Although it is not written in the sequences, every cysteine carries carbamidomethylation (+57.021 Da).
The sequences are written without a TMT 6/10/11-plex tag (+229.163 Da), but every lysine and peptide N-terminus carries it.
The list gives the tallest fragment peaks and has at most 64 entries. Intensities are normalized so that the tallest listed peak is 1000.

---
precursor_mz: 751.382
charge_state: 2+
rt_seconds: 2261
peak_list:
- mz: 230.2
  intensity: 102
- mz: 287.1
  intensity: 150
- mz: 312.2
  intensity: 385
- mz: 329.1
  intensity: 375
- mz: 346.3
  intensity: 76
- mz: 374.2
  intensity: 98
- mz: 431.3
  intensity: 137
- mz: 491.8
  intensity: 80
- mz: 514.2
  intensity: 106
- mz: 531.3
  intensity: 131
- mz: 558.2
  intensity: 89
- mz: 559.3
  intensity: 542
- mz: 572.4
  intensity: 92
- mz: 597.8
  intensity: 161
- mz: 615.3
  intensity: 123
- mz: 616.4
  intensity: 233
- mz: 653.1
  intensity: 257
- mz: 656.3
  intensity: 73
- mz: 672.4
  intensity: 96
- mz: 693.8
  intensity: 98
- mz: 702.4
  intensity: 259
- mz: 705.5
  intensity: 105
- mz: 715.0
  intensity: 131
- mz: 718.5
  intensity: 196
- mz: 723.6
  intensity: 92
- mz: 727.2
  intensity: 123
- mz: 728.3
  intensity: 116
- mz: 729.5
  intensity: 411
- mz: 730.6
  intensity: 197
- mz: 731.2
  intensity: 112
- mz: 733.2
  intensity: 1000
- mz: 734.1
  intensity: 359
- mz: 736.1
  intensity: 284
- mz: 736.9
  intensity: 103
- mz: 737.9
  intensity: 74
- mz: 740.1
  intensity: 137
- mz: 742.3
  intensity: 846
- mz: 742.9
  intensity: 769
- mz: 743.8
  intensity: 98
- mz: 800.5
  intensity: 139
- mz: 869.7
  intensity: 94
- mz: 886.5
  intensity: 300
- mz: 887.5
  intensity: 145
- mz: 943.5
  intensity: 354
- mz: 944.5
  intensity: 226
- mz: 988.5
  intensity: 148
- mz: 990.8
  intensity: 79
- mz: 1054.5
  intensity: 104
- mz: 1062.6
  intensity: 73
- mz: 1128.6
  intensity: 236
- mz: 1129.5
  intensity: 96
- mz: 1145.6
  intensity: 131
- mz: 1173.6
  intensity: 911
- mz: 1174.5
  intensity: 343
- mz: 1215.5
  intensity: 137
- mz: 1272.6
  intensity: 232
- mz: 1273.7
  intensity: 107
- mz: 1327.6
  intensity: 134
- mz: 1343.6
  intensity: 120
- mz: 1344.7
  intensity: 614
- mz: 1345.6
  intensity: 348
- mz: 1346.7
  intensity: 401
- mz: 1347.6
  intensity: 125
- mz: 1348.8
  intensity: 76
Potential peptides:
1) GSGQGPSSTGQPGR [99%]
PTMs: only the fixed ones | Formula: C57[13C]4H101N20[15N]O23 | Share of listed intensity explained: 46% | Source protein: Protein AHNAK2 (AHNAK2, Q8IVF2) | Residues: 331-344 | Organism: Homo sapiens | Termini: one end was not made by the enzyme | Stretches of unproven order: P6-S7, G10-Q11, P12-G13
Peak assignments:
y3 +PGR 329.1
y5 +GQ 514.2
y6 +T 615.3
y7 +S 702.4
y9 +PS 886.5
y10 +G 943.5
y12 +GQ 1128.6
y13 +S 1215.5
b1 +G 287.1
b2 +S 374.2
b3 +G 431.3
b4 +Q 559.3
b5 +G 616.4
b7 +PS 800.5
b9 +ST 988.5
b11 +GQ 1173.6
b13 +PG 1327.6
y3-17 312.2
y11-17 1054.5
a2 346.3
a4 531.3
a11 1145.6
parent-18^2+ 742.3
y10 M+1 944.5
y12 M+1 1129.5
b11 M+1 1174.5

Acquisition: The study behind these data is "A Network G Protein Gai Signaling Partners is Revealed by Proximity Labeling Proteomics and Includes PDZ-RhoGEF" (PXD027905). Sampled organism(s): Homo sapiens. Proteins were digested with trypsin. Peptides were fragmented with CID and the spectra were recorded on Orbitrap Fusion. Low-resolution MS/MS; allow 0.5 m/z on fragment masses.